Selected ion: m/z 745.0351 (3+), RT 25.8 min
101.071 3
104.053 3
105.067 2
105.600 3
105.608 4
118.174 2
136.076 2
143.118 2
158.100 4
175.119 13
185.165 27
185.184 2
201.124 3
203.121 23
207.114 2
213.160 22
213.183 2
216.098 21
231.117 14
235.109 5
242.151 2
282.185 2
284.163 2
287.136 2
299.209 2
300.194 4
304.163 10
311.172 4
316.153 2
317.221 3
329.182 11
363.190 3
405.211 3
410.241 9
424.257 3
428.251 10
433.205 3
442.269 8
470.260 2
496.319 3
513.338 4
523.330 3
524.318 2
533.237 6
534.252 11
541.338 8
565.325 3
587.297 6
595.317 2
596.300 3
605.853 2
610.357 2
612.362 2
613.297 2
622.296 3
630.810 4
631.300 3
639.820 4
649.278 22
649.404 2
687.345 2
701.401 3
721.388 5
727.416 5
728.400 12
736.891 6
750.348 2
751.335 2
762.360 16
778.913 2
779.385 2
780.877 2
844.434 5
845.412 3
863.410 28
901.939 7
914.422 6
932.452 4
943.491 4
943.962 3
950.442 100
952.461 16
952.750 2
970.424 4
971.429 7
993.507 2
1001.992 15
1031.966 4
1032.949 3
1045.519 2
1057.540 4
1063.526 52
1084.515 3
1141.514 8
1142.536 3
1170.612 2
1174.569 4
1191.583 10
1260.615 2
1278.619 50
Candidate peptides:
#1 MVVTDMDGTLLNSKHEVSEK (confidence 90%)
Modified residues: none; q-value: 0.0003; Protein: Cof-like hydrolase (Celly_2401, F0RH14); Protein positions: 8-27; Protein's organism: Cellulophaga lytica; Neutral mass: 2232.083 Da; Order not fixed by the main ion series: M1-V2, G8-L10, S13-V17, S18-K20
Assignments: 363.190 [y3] | 943.491 [y8] | 1057.540 [y9] | 1170.612 [y10] | 721.388 [y13^2] | 778.913 [y14^2] | 844.434 [y15^2] | 901.939 [y16^2] | 952.461 [y17^2] | 1001.992 [y18^2] | 231.117 [b2] | 943.962 [y17-17^2] | 203.121 [a2] | 104.053 [immonium M]
Likely co-fragmented peptide: VLSQLSTIDTEER (2+), giving 175.119 [y1] | 213.160 [b2] | 300.194 [b3] | 304.163 [y2] | 428.251 [b4] | 433.205 [y3] | 534.252 [y4] | 541.338 [b5] | 649.278 [y5] | 863.410 [y7] | 950.442 [y8] | 1278.619 [y11]

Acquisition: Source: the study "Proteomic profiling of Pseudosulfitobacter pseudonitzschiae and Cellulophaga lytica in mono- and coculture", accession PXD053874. Species in the dataset: Cellulophaga lytica and Pseudosulfitobacter pseudonitzschiae. Experimental condition: material: cells from agar colonies; medium: RMAR agar (1.2% agar). Proteins were subjected to digestion with trypsin. Mass spectrometer: Orbitrap Exploris 480. Fragmentation method: HCD.